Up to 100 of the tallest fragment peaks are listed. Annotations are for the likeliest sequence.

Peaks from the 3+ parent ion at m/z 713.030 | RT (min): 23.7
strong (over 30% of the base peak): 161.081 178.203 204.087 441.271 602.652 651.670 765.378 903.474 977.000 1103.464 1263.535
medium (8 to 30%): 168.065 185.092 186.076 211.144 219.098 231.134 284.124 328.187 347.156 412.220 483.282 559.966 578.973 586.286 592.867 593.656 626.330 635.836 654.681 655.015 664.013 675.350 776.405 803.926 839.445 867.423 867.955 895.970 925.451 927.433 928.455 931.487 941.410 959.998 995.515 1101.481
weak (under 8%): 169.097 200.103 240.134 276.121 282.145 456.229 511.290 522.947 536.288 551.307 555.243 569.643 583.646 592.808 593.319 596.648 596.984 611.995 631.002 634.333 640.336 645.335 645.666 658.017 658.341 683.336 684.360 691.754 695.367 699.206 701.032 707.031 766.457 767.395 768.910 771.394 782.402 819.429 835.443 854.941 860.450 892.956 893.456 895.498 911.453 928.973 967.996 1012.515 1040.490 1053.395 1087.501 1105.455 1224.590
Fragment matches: 219.098 -> y2 +AE, 276.121 -> y3 +G, 347.156 -> y4 +A, 586.286 -> y7 +PAA, 635.836 -> y13²⁺, 771.394 -> y16²⁺ +VGD, 835.443 -> y17²⁺ +K, 892.956 -> y18²⁺ +D, 977.000 -> y20²⁺ +PA, 651.670 -> y20³⁺, 1012.515 -> y21²⁺ +A, 675.350 -> y21³⁺, 185.092 -> b2 +[+42.0106]-AA, 282.145 -> b3 +P, 695.367 -> b7, 867.423 -> b9 +GD, 776.405 -> b15²⁺, 860.450 -> b17²⁺ +PA, 895.970 -> b18²⁺ +A, 931.487 -> b19²⁺ +A, 959.998 -> b20²⁺ +G, 995.515 -> b21²⁺ +A, 895.498 -> y10-H2O, 967.996 -> y20-H2O²⁺, 707.031 -> prec-H2O³⁺, 200.103 -> int. AAG, 240.134 -> int. APA, 284.124 -> int. PAD, 412.220 -> int. PADK, 511.290 -> int. PADKV, 893.456 -> y18²⁺ M+1
Shortlist:
1. [+42.0106]-AAPADKVGDVEEKKAPAAAGAE [high, 99%]
PTMs: acetylation on the N-terminus
Theoretical neutral mass: 2136.0699 Da
Matched intensity: 30%
Bonds covered: 14 of 21
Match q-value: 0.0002
Measured neutral mass: 2136.068 Da

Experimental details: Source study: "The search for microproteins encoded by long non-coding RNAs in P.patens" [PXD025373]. The analysed material came from Physcomitrium patens. Protease treatment was omitted before the peptides were measured. Precursors were fragmented using HCD; instrument: Q Exactive HF.